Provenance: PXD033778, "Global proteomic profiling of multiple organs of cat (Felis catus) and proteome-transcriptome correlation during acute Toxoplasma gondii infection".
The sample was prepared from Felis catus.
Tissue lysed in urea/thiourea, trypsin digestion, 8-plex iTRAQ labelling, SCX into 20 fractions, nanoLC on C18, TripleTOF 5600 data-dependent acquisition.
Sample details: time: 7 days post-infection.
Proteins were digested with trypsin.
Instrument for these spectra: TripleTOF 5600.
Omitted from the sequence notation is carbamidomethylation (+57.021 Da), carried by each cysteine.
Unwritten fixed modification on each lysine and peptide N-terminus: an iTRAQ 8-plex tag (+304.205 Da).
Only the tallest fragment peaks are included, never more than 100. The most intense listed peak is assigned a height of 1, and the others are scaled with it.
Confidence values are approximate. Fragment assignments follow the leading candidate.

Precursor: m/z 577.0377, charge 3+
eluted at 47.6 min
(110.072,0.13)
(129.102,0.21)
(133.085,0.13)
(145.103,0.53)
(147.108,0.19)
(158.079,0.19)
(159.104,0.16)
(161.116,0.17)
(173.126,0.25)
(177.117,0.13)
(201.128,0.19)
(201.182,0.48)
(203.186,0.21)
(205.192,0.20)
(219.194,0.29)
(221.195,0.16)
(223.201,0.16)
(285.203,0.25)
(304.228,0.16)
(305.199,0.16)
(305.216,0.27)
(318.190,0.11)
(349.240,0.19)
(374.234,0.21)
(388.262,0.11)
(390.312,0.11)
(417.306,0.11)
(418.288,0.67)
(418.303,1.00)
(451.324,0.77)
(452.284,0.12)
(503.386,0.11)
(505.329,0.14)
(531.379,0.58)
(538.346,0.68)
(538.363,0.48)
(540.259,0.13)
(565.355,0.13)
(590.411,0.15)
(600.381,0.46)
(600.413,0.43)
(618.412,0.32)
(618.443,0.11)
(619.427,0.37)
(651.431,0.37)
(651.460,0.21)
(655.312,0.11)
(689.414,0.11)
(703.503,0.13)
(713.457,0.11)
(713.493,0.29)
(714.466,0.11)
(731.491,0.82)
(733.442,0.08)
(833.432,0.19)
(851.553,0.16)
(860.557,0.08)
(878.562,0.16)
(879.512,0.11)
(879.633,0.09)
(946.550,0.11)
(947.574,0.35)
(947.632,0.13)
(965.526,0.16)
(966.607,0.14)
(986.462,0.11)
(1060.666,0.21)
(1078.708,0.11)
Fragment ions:
b1 418.303
y1 451.324
a2 503.386
b2 531.379
y2 538.346
a3 590.411
b3-H2O 600.413
b3 618.412
y3 651.431
a4 703.503
b4-H2O 713.493
b4 731.491
y5 851.553
b5-H2O 860.557
b5 878.562
b6-H2O 947.574
b7-H2O 1060.666
Proposed peptides:
1. IISLFSLLSK (99%)
PTMs: only the fixed ones
Chemical formula: C68[13C]14H141N17[15N]2O20
Calculated mass: 1728.1011 Da
Precursor mass error: -5.7 ppm
Organism: Felis catus